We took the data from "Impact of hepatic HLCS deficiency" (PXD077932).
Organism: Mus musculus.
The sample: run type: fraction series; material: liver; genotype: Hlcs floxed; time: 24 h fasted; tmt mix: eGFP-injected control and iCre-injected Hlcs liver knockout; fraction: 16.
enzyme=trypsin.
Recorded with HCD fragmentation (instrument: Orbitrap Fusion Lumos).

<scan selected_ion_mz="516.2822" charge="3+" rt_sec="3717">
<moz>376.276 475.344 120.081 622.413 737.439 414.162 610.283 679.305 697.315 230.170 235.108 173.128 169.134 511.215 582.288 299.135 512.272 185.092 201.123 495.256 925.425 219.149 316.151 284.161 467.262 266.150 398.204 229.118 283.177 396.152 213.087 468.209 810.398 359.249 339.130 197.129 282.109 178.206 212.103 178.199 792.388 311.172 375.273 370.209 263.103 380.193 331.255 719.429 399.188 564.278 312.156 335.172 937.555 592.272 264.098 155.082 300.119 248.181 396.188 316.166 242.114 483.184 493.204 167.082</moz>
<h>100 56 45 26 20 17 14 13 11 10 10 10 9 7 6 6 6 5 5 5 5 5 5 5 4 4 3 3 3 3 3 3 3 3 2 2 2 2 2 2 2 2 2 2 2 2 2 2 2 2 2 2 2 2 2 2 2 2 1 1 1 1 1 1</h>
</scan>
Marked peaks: imm F 120.081 | internal GP 155.082 | internal PV-CO 169.134 | internal SL-CO 173.128 | a2 185.092 | internal PV 197.129 | internal SL 201.123 | internal GGP 212.103 | b2 213.087 | internal LD 229.118 | cleaved tag 230.170 | internal DF-CO 235.108 | internal PSG 242.114 | internal DF 263.103 | internal PVS-H2O 266.150 | b3-H2O 282.109 | internal PVS 284.161 | internal PSGG 299.135 | b3 300.119 | internal GGPV 311.172 | internal SLD 316.151 | b4-H2O 339.130 | y1-NH3 359.249 | y1 376.276 | b5-H2O 396.152 | internal PSGGP 396.188 | b5 414.162 | y2 475.344 | b6-H2O 493.204 | internal PSGGPV 495.256 | b6 511.215 | internal PVSLD 512.272 | a7 582.288 | b7-H2O 592.272 | b7 610.283 | y3 622.413 | b8-H2O 679.305 | b8 697.315 | y4-H2O 719.429 | y4 737.439 | b9-H2O 792.388 | b9 810.398 | b10 925.425 | y6 937.555
Likeliest peptide: DPSGGPVSLDFVK[+229.1629]
Confidence in the match: 99%
Elemental formula: C67[13C]4H112N15[15N]O22; Share of listed intensity explained: 91%; Cleavages seen: 10 of 12; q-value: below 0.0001; Source protein: Sarcosine dehydrogenase, mitochondrial (Sardh, Q99LB7); Residues the ladder does not order: D1-P2